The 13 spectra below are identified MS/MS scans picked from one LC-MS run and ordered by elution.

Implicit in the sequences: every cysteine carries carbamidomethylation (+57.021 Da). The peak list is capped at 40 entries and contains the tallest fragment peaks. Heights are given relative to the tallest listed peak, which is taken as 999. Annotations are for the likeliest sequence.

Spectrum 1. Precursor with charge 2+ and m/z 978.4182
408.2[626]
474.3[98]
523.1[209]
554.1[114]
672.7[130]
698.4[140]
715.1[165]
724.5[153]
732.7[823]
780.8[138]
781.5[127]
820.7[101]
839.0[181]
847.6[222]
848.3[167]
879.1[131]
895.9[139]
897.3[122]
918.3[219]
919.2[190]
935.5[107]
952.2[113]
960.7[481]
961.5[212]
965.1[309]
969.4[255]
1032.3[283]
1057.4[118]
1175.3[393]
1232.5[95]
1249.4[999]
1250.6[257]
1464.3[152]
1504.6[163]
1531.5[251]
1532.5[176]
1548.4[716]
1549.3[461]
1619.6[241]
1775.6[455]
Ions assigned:
y(4)	408.2
y(5) +D	523.1
y(8) +HEE	918.3
y(9) +N	1032.3
y(11) +GC	1249.4
y(13)(2+) +SQ	732.7
y(15)(2+) +TE	848.3
b(10)	1175.3
b(13) +EED	1548.4
b(14) +A	1619.6
b(16) +GV	1775.6
y(16)-18(2+)	895.9
b(13)-17	1531.5
y(15)-18(2+) or b(15)(2+)	839.0
precursor-18(2+)	969.4
y(11) M+1	1250.6
b(13)-17 M+1	1532.5
b(13) M+1	1549.3
Peptide: FNTESQGCNHEEDAGVR[Label:13C(6)]
Posterior probability: 99%
Bond coverage: 10 of 16
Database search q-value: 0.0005

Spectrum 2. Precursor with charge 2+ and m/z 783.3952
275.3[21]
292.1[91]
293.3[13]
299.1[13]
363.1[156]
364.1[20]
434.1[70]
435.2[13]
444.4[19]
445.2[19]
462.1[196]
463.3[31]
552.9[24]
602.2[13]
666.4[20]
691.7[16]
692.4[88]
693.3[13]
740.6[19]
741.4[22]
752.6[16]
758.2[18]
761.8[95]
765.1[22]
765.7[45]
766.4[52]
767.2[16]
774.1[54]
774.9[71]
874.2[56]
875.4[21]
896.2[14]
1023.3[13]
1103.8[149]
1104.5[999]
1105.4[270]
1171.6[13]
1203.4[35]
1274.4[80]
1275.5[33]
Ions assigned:
y(6)	692.4
y(10)	1104.5
y(10)(2+)	552.9
y(11) +V	1203.4
y(12) +A	1274.4
b(2) +YQ	292.1
b(3) +A	363.1
b(4) +V	462.1
b(8)	874.2
a(4)	434.1
b(3) M+1	364.1
b(4) M+1	463.3
y(6) M+1	693.3
b(8) M+1	875.4
y(10) M+1	1105.4
y(12) M+1	1275.5
Peptide: YQAVPSEVPSEEPK[Label:13C(6)]
Posterior probability: 90%
Bond coverage: 4 of 13
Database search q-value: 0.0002

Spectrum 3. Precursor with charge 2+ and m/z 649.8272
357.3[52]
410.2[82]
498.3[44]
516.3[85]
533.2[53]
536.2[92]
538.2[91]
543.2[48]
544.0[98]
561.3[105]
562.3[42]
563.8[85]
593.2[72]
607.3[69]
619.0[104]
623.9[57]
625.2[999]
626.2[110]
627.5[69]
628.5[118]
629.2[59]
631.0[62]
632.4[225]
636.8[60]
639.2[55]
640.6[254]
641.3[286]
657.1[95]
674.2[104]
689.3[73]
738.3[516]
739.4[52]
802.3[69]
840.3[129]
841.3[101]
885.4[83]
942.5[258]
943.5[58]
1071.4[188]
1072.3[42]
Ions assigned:
y(3) +NDR[Label:13C(6)]	410.2
y(4) +Q	538.2
y(5) +S	625.2
y(6) +I	738.3
y(7) +F	885.4
y(8) +G	942.5
y(9) +E	1071.4
y(9)(2+)	536.2
y(10)(2+) +N	593.2
b(5)	561.3
b(6) +I	674.2
y(5)-18	607.3
b(5)-18	543.2
a(5)	533.2
precursor-18(2+)	640.6
b(5) M+1	562.3
y(5) M+1	626.2
y(6) M+1	739.4
y(8) M+1	943.5
y(9) M+1	1072.3
Peptide: LNEGFISQNDR[Label:13C(6)]
Posterior probability: 99%
Bond coverage: 8 of 10
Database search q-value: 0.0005

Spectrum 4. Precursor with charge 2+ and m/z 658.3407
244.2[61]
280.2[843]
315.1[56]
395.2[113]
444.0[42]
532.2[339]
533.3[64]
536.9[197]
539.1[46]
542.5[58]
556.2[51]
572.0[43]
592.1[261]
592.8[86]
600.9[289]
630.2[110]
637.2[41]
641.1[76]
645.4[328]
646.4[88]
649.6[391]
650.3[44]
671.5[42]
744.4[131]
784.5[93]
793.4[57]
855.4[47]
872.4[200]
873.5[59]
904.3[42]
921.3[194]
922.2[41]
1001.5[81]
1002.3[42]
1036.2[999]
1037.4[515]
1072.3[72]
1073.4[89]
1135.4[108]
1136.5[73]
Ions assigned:
y(2) +VR[Label:13C(6)]	280.2
y(3) +D	395.2
y(4) +H	532.2
y(5) +L	645.4
y(6) +V	744.4
y(7) +Q	872.4
y(8) +E	1001.5
y(9)(2+) +A	536.9
y(10)(2+) +Q	600.9
b(2) +DQ	244.2
b(3) +A	315.1
b(4) +E	444.0
b(6) +QV	671.5
b(7) +L	784.5
b(8) +H	921.3
b(9) +D	1036.2
b(10) +V	1135.4
y(7)-17	855.4
y(10)-18(2+)	592.1
b(8)-17	904.3
precursor-18(2+)	649.6
y(4) M+1	533.3
y(5) M+1	646.4
y(7) M+1	873.5
b(8) M+1	922.2
b(9) M+1	1037.4
b(10) M+1	1136.5
Peptide: DQAEQVLHDVR[Label:13C(6)]
Posterior probability: 99%
Bond coverage: 10 of 10
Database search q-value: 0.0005

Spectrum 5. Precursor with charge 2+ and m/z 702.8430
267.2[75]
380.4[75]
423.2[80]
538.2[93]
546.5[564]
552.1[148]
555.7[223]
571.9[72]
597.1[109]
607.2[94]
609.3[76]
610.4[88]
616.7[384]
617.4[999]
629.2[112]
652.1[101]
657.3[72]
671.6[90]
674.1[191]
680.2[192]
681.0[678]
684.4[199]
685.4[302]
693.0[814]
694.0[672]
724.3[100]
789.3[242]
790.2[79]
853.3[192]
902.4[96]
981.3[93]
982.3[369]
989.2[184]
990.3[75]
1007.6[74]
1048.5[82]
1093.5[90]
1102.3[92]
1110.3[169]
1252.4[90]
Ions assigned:
y(3) +NLK[Label:13C(6)]	380.4
y(5) +TE	610.4
y(6) +N	724.3
y(7) +E	853.3
y(8) +E	982.3
y(9) +Q	1110.3
y(9)(2+)	555.7
y(10)(2+) +F	629.2
b(3) +FFQ	423.2
b(4) +E	552.1
b(5) +E	681.0
b(10)	1252.4
y(9)-17	1093.5
a(2)	267.2
Peptide: FFQEENTENLK[Label:13C(6)]
Posterior probability: 99%
Bond coverage: 8 of 10
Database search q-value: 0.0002

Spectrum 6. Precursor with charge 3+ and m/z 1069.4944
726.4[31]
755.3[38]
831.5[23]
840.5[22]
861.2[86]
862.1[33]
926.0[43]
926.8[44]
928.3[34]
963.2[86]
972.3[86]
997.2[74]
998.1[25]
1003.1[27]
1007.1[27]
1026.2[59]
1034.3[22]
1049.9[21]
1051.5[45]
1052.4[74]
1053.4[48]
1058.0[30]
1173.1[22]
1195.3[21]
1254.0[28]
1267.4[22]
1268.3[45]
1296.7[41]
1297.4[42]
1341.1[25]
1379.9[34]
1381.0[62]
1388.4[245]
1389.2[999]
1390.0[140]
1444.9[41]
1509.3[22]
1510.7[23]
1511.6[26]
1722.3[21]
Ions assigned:
y(17)(2+)	861.2
y(19)(2+) +SK[Label:13C(6)]	972.3
y(23)(2+)	1173.1
y(25)(2+) +SC	1296.7
y(27)(2+) +PS	1388.4
y(19)-18(2+) or y(28)-18(3+)	963.2
Peptide: SNTQPSSCSSEVSK[Label:13C(6)]PDGAGEGPAQSLTEQMK[Label:13C(6)]
Posterior probability: 90%
Bond coverage: 5 of 30
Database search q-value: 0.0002

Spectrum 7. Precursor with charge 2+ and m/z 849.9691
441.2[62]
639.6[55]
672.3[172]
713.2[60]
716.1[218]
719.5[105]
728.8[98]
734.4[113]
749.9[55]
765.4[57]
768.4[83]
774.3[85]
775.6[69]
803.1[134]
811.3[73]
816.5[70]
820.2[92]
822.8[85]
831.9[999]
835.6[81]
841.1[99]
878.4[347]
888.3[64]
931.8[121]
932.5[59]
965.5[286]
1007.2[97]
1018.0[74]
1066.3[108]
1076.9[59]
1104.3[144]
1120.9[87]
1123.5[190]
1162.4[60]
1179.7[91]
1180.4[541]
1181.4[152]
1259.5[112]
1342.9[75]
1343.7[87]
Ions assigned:
y(8)	878.4
y(9) +S	965.5
y(10) +T	1066.3
y(11) +G	1123.5
y(12) +G	1180.4
y(13) +Y	1343.7
y(13)(2+)	672.3
y(14)(2+) +L	728.8
b(7)	734.4
y(12)-18	1162.4
b(7)-18	716.1
precursor-18(2+)	841.1
y(12) M+1	1181.4
Peptide: ELLYGGTSPTAETILK[Label:13C(6)]
Posterior probability: 90%
Bond coverage: 7 of 15
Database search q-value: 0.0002

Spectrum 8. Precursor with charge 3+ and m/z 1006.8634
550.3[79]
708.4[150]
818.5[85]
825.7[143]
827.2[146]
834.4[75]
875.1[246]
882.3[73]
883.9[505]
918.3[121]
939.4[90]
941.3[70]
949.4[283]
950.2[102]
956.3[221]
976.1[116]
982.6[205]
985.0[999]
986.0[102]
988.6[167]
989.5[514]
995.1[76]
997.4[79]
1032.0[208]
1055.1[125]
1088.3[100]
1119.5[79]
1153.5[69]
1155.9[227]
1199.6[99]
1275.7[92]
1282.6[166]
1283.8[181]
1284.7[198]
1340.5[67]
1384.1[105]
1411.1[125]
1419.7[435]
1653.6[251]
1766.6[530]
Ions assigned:
y(5)	550.3
y(7) +SA	708.4
y(9) +QL	949.4
y(11) +GI	1119.5
y(16)(2+)	825.7
y(18)(2+) +NA	918.3
y(19)(2+) +Q	982.6
y(20)(2+) +V	1032.0
y(21)(2+) +I	1088.3
b(9)	956.3
b(22)(2+)	1155.9
b(23)(2+) +S	1199.6
b(25)(2+) +AV	1284.7
b(27)(2+) +QA	1384.1
b(28)(2+) +A	1419.7
b(9)-17	939.4
b(18)-18(2+)	941.3
b(25)-18(2+)	1275.7
b(28)-18(2+) or b(28)-17(2+)	1411.1
y(9) M+1	950.2
Peptide: VQNTSLEAIVQNASSDNQGIQLSAVQAAR[Label:13C(6)]
Posterior probability: 90%
Bond coverage: 13 of 28
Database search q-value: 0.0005

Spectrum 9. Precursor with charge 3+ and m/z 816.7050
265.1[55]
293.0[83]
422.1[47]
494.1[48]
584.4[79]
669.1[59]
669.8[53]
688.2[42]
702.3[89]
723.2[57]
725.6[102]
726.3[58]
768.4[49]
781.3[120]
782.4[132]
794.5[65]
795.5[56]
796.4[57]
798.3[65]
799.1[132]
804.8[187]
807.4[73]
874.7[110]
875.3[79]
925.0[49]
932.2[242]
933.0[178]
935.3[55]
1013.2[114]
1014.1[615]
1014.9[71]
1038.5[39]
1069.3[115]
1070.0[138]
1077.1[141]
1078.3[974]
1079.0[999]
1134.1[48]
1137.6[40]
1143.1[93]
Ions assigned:
y(12)(2+)	725.6
y(13)(2+) +I	782.4
y(15)(2+) +NA	874.7
y(16)(2+) +D	932.2
y(17)(2+) +Y	1014.1
y(18)(2+) +E	1079.0
y(19)(2+) +E	1143.1
b(2) +YE	293.0
b(3) +E	422.1
y(19)-18(2+)	1134.1
b(6)-18	796.4
a(2)	265.1
Peptide: YEEYDNAIITMMNHPTDAWK[Label:13C(6)]
Posterior probability: 90%
Bond coverage: 7 of 19
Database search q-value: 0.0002

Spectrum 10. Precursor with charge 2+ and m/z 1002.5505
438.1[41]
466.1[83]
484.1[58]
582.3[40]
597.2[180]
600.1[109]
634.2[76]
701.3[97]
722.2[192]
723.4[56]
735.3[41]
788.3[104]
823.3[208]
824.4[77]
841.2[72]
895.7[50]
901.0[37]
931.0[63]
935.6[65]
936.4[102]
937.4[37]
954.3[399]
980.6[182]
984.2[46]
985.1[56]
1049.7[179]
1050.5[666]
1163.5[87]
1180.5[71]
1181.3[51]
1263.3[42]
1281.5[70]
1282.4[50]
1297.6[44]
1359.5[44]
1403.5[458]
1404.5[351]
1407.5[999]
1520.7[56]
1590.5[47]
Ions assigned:
y(6)	634.2
y(7) +T	735.3
y(10) +PSM	1050.5
y(11) +I	1163.5
y(11)(2+)	582.3
y(13) +PF	1407.5
y(14) +L	1520.7
b(5)	484.1
b(6) +L	597.2
b(8) +PF	841.2
b(9) +I	954.3
b(5)-18	466.1
b(8)-18	823.3
b(9)-18	936.4
b(8)-18 M+1	824.4
b(9)-18 M+1	937.4
Peptide: LAADLLPFIPSMTPGEVAR[Label:13C(6)]
Posterior probability: 85%
Bond coverage: 6 of 18
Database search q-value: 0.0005

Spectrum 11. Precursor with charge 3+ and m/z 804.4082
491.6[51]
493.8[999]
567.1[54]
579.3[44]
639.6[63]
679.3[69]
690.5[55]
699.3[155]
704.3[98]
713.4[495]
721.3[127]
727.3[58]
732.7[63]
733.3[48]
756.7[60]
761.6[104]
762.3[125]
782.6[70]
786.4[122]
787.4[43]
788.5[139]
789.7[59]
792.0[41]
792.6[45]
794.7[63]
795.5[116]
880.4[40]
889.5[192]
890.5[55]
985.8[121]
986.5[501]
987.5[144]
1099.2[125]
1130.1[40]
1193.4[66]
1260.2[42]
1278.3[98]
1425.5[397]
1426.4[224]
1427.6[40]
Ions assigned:
y(6)	679.3
y(8) +PL	889.5
y(9) +P	986.5
y(9)(2+)	493.8
y(10)(2+) +F	567.1
b(10)(2+)	639.6
b(11) +F	1425.5
b(11)(2+)	713.4
b(12)(2+) +P	762.3
b(19)(2+)	1130.1
b(11)-18(2+)	704.3
y(8) M+1	890.5
y(9) M+1	987.5
b(11) M+1	1426.4
Peptide: FSEAEHWLDYFPPLAVQDLK[Label:13C(6)]
Posterior probability: 90%
Bond coverage: 5 of 19
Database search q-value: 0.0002

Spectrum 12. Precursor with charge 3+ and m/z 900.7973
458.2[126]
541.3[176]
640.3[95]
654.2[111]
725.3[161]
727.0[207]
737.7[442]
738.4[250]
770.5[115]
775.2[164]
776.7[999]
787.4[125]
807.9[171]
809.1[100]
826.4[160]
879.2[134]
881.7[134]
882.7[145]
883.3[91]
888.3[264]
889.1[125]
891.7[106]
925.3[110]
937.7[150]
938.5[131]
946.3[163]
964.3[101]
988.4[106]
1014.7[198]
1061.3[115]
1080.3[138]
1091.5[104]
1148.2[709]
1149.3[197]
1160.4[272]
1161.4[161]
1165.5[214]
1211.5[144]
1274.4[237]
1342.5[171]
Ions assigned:
y(4)	541.3
y(5) +L	654.2
y(6) +A	725.3
y(7) +T	826.4
y(8) +V	925.3
y(13)(2+)	776.7
y(16)(2+) +EPI	946.3
b(14)(2+)	888.3
b(16)(2+) +VT	988.4
b(19)(2+) +ALC	1160.4
Peptide: YLLQYQEPIPCEQLVTALCDIK[Label:13C(6)]
Posterior probability: 90%
Bond coverage: 8 of 21
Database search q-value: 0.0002

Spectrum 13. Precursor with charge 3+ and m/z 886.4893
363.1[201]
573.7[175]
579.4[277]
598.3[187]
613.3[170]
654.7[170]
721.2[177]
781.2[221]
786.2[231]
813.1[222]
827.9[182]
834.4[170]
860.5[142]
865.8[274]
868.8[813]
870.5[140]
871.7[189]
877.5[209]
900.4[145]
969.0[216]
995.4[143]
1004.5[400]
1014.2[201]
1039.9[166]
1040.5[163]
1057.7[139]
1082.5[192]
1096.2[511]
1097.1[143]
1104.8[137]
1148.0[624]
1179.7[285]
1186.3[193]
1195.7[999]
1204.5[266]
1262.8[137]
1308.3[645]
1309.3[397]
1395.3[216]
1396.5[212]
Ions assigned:
y(3) +LPK[Label:13C(6)]	363.1
y(5) +ES	579.4
y(7) +AA	721.2
y(8) +L	834.4
y(15)(2+)	781.2
y(22)(2+)	1179.7
b(6)	613.3
b(10)	1096.2
b(11)(2+) +V	598.3
b(12) +L	1308.3
b(12)(2+)	654.7
b(18)(2+)	969.0
b(19)(2+) +A	1004.5
b(20)(2+) +A	1039.9
b(21)(2+) +E	1104.8
b(22)(2+) +S	1148.0
b(23)(2+) +L	1204.5
b(19)-18(2+)	995.4
b(23)-18(2+)	1195.7
b(10) M+1	1097.1
b(12) M+1	1309.3
Peptide: NANPSELEQIVLSPAFILAAESLPK[Label:13C(6)]
Posterior probability: 90%
Bond coverage: 12 of 24
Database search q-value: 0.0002

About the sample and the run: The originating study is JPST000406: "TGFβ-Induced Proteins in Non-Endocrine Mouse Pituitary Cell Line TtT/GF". Sample source (organism): Mus musculus. Sample details: strain: TtT/GF; material: cultured cells; silac mix: vehicle (light) and TGFβ (heavy); fraction: fraction 3. The digest was prepared with trypsin. Measurements were performed with LTQ Orbitrap as the instrument. Fragment masses are of low resolution, good to about 0.5 m/z.